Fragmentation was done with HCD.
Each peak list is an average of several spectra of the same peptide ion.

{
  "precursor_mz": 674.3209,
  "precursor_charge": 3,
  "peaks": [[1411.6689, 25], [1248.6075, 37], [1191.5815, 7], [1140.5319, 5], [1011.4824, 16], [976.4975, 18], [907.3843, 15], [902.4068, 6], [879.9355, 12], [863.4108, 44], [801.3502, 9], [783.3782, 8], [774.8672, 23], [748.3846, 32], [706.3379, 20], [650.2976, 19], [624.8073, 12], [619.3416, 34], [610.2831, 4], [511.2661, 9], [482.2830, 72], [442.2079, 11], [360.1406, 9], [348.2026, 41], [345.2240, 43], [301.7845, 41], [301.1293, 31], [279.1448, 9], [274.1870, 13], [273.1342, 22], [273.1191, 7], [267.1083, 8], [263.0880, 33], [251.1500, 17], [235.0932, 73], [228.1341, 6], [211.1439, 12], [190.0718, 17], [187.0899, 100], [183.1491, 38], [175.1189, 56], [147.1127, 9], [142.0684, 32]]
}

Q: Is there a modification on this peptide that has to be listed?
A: Nope.

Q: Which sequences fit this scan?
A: MMPLHYGSQIDEHHAVR
How sure: 99%

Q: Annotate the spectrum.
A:
- 175.1189: y1
- 183.1491: internal PL-CO
- 211.1439: internal PL
- 235.0932: a2
- 251.1500: internal LH
- 263.0880: b2
- 267.1083: internal EH
- 273.1191: internal GSQ
- 273.1342: internal HY-CO
- 274.1870: y2
- 301.1293: internal HY
- 345.2240: y3
- 348.2026: internal PLH
- 360.1406: b3
- 482.2830: y4
- 511.2661: internal PLHY
- 610.2831: b5
- 619.3416: y5
- 624.8073: y11²⁺
- 706.3379: y12²⁺
- 748.3846: y6
- 774.8672: y13²⁺
- 863.4108: y7
- 879.9355: y15²⁺
- 976.4975: y8
- 1140.5319: b10-H2O
- 1191.5815: y10
- 1248.6075: y11
- 1411.6689: y12